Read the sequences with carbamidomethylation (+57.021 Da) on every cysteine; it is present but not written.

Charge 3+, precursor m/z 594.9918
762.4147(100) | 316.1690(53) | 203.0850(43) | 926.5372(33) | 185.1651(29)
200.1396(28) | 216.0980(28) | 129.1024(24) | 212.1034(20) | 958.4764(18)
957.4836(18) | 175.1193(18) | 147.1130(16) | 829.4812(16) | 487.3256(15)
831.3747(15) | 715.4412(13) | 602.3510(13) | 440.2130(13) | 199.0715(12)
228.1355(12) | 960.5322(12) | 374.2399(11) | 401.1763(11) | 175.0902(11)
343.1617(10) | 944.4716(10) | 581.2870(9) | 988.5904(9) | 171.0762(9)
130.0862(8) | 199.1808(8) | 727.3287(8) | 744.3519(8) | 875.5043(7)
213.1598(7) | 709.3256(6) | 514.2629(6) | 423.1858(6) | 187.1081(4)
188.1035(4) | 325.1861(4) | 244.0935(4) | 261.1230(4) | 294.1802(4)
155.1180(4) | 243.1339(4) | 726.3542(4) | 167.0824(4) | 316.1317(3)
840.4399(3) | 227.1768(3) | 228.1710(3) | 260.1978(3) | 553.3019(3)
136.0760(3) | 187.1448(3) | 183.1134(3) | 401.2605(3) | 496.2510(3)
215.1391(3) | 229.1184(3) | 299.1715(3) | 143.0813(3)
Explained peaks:
147.11 y1
260.20 y2
374.24 y3
487.33 y4
602.35 y5
715.44 y6
829.48 y7
926.54 y8
216.10 b2
401.18 b4
514.26 b5
744.35 b7
129.10 y1-H2O
130.09 y1-NH3
199.07 b2-NH3
496.25 b5-H2O
727.33 b7-NH3
188.10 a2
299.17 int NAL
325.19 int LPN
343.16 int NID
440.21 int PNID
553.30 int PNIDI
Best candidate: NTNALETLPNIDINIK
Confidence in the match: confident
Close rivals: none in contention
PTMs: none
Precursor mass error: +0.7 ppm
Intensity explained: 34%
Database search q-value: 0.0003
Observed mass: 1781.954 Da
Stretches of unproven order: N1-T2, N3-A4, E6-T7

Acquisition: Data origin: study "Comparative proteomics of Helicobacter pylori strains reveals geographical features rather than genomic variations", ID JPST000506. Experimental condition: organism: Helicobacter pylori. Digestion protease: trypsin.